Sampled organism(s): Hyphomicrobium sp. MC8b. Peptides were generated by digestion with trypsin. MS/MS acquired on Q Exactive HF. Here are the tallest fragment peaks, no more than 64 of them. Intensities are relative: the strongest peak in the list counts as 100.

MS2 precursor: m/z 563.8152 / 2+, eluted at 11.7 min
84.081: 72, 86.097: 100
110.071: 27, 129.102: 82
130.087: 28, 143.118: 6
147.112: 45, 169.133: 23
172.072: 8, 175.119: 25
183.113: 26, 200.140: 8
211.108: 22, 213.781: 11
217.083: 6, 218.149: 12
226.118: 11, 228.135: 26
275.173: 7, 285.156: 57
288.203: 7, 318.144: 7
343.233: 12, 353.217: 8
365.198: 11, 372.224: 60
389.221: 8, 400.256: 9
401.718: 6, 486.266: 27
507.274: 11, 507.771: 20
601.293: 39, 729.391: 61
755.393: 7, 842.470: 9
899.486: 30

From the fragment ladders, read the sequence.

The precursor at m/z 563.8152 with charge 2+ has a neutral mass of 1125.616 Da.

The y series goes from the C-terminus, and its starting value is water plus a proton (19.018):
y1 147.112: +128.094 = K
y2 218.149: +71.037 = A
y3 275.173: +57.024 = G
y4 372.224: +97.051 = P
y5 486.266: +114.042 = N
y6 601.293: +115.027 = D
y7 729.391: +128.098 = K
y8 842.470: +113.079 = L/I
y9 899.486: +57.016 = G
Last y ion to MH+: 227.14 = a gap that fits A + R, or L/I + N, or Q + V (order open)

b-ion ladder, read starting at the N-terminus, from a single proton (1.007):
b2 228.135: +227.128 = a gap that fits A + R, or L/I + N, or Q + V (order open)
b3 285.156: +57.021 = G

So far the sequence reads <gap 227.128>GLKDNPGAK, with masses in place of the unread parts. L stands for leucine or isoleucine, which have the same mass.

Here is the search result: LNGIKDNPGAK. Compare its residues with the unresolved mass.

The gap of 227.128 is LN, calculated 227.127.
Whole peptide: calculated 1125.614 Da, measured 1125.616.

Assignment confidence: very strong, 99%
Annotation:
84.08 imm(K-NH3)
86.10 imm(L/I)
129.10 y1-H2O
130.09 y1-NH3
147.11 y1
172.07 int NG
200.14 a2
211.11 b2-NH3
218.15 y2
226.12 int PGA
228.14 b2
275.17 y3
285.16 b3
365.20 y7++
372.22 y4
486.27 y5
507.27 y10++
601.29 y6
729.39 y7
842.47 y8
899.49 y9